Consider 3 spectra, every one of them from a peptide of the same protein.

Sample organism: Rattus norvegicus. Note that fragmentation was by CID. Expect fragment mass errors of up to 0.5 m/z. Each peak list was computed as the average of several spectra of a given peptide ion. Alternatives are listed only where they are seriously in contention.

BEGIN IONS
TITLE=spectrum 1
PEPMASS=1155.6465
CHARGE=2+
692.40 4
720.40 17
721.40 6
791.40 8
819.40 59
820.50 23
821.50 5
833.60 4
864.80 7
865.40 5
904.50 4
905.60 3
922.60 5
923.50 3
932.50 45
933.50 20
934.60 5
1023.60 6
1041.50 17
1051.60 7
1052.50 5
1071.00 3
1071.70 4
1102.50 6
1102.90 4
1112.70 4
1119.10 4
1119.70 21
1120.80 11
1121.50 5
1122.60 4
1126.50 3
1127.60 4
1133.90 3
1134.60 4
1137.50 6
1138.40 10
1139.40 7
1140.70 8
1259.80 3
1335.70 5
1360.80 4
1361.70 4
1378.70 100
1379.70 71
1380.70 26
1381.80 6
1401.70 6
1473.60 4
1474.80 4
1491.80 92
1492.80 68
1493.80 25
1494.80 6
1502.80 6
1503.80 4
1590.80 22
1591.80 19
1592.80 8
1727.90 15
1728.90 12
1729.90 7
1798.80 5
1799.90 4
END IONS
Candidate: GIVELAHVLPTEENFLLLFR - almost certain, 99%
What each peak is: 692.40 = a7+ | 720.40 = b7+ | 721.40 = b7+ isotope | 791.40 = a8+ or y6-NH3+ | 819.40 = b8+ | 820.50 = b8+ isotope | 922.60 = y7+ | 923.50 = y7+ isotope | 932.50 = b9+ | 933.50 = b9+ isotope | 1051.60 = y8+ | 1052.50 = y8+ isotope | 1112.70 = b11-H2O+ | 1259.80 = b12+ | 1361.70 = y11-NH3+ | 1378.70 = y11+ | 1379.70 = y11+ isotope | 1491.80 = y12+ | 1492.80 = y12+ isotope | 1502.80 = b14+ | 1503.80 = b14+ isotope | 1590.80 = y13+ | 1591.80 = y13+ isotope | 1727.90 = y14+ | 1728.90 = y14+ isotope

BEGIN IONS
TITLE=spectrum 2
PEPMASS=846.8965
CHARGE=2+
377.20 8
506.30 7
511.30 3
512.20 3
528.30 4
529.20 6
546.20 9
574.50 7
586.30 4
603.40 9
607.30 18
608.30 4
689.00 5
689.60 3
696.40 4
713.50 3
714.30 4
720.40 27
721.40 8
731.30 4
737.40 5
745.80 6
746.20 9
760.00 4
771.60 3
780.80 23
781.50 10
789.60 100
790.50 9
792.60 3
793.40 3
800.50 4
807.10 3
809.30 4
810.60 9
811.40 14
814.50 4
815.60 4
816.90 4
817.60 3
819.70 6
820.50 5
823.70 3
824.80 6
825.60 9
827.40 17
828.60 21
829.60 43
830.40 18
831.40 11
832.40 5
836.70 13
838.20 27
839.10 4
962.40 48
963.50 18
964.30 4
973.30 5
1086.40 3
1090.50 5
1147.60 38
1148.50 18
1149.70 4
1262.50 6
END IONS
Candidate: DSNNDGKLELTEMAR - almost certain, 99%
What each peak is: 377.20 = y3+ | 506.30 = y4+ | 528.30 = b5-H2O+ | 529.20 = b5-NH3+ | 546.20 = b5+ | 574.50 = y10++ | 586.30 = b6-NH3+ | 603.40 = b6+ | 607.30 = y5+ | 608.30 = y5+ isotope | 689.00 = y12++ | 714.30 = b7-NH3+ | 720.40 = y6+ | 721.40 = y6+ isotope | 731.30 = b7+ | 746.20 = y13++ | 789.60 = y14++ | 827.40 = b8-NH3+ | 838.20 = parent-H2O++ | 962.40 = y8+ | 963.50 = y8+ isotope | 973.30 = b9+ | 1086.40 = b10+ | 1147.60 = y10+ | 1148.50 = y10+ isotope

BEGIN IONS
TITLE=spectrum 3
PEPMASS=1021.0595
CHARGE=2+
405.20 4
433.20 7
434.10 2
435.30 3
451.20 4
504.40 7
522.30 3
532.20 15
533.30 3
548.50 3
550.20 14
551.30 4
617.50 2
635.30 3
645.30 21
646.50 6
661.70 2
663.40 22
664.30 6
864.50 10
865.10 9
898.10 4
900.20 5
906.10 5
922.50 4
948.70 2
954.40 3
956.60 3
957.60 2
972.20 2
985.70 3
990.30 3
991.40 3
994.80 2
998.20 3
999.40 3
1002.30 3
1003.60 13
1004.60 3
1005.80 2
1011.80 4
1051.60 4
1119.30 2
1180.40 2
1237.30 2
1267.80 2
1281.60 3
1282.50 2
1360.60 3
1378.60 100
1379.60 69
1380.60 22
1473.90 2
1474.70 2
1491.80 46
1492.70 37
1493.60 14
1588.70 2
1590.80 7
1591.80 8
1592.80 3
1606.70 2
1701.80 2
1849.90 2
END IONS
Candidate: ELAHVLPTEENFLLLFR - almost certain, 99%
What each peak is: 433.20 = b4-H2O+ | 434.10 = b4-H2O+ isotope | 435.30 = y3+ | 451.20 = b4+ | 522.30 = a5+ | 532.20 = b5-H2O+ | 533.30 = b5-H2O+ isotope | 548.50 = y4+ | 550.20 = b5+ | 551.30 = b5+ isotope | 635.30 = a6+ | 645.30 = b6-H2O+ | 663.40 = b6+ | 664.30 = b6+ isotope | 864.50 = y14++ | 900.20 = y15++ | 922.50 = y7+ | 956.60 = y16++ | 990.30 = b9+ | 991.40 = b9+ isotope | 1051.60 = y8+ | 1281.60 = y10+ | 1282.50 = y10+ isotope | 1360.60 = y11-H2O+ | 1378.60 = y11+ | 1379.60 = y11+ isotope | 1491.80 = y12+ | 1492.70 = y12+ isotope | 1588.70 = b14-H2O+ | 1590.80 = y13+ | 1591.80 = y13+ isotope | 1606.70 = b14+ | 1701.80 = b15-H2O+ | 1849.90 = b16-NH3+

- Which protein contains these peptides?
  Calbindin (Calb1, P07171).

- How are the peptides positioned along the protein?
  GIVELAHVLPTEENFLLLFR (74-93), ELAHVLPTEENFLLLFR (77-93), DSNNDGKLELTEMAR (155-169).

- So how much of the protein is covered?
  They account for 35 of the protein's 261 residues (13%).